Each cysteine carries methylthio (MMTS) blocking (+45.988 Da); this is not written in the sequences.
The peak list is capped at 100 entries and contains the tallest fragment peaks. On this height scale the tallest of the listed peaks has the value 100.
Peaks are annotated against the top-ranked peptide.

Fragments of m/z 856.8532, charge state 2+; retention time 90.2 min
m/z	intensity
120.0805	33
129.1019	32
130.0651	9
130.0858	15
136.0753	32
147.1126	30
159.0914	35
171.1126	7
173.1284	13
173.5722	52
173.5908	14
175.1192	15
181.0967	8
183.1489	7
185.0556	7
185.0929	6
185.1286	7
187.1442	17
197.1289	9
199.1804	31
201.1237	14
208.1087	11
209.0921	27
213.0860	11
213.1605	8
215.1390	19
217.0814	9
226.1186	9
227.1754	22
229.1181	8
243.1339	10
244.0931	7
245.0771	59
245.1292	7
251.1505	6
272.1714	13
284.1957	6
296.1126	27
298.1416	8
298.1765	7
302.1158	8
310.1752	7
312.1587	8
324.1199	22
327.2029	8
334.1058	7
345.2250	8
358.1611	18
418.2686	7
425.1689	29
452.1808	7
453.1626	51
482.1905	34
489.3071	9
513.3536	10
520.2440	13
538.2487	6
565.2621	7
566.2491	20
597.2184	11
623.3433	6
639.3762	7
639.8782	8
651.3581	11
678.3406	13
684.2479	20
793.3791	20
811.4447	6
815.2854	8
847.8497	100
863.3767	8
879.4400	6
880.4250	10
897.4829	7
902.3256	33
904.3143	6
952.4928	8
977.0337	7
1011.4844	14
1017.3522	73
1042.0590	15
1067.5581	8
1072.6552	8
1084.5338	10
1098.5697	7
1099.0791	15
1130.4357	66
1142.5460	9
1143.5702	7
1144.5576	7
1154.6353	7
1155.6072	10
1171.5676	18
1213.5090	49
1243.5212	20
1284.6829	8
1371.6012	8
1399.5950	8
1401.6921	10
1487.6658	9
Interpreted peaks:
ion	m/z
y(1)-H2O	129.1019
y(1)-NH3	130.0858
y(1)	147.1126
imm(W)	159.0914
PD-CO internal	185.0929
LL-CO internal	199.1804
LD-CO internal	201.1237
b(2)-H2O	208.1087
b(2)-NH3	209.0921
PD internal	213.0860
EL-CO internal	215.1390
DE-CO internal	217.0814
b(2)	226.1186
LL internal	227.1754
LD internal	229.1181
EL internal	243.1339
DE internal	245.0771
y(2)	296.1126
DW internal	302.1158
b(3)-NH3	324.1199
DSM internal	334.1058
DEL internal	358.1611
b(4)-H2O	452.1808
b(4)-NH3	453.1626
y(3)	482.1905
b(5)-H2O	565.2621
b(5)-NH3	566.2491
y(4)	597.2184
b(6)-H2O	678.3406
y(5)	684.2479
b(7)-H2O	793.3791
y(6)	815.2854
p-H2O++	847.8497
y(7)	902.3256
y(8)	1017.3522
y(9)	1130.4357
b(11)-H2O	1213.5090
y(10)	1243.5212
b(12)-H2O	1399.5950
Leading candidate: QPDELLDSMSDWCK - 0.99
PTMs: only the fixed ones; Chemical formula: C71H109N17O26S3; Theoretical neutral mass: 1711.6892 Da; Error: +1.6 ppm; Matched intensity: 60%; Bonds covered: 11 of 13; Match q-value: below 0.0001; Organism: Mus musculus; Order not shown by the fragments: Q1-P2, D3-E4

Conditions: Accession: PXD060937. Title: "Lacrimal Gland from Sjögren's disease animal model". The sample originates from Mus musculus. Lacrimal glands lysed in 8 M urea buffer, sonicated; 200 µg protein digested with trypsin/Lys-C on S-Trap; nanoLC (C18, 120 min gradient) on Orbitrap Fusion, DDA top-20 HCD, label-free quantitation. Sample conditions: material: lacrimal gland; strain: BALB/c; health: healthy control; time: 38 weeks of age; extract: urea lysate, S-Trap tryptic digest. Protease: trypsin. Mass spectrometer Orbitrap Fusion ETD, fragmentation HCD.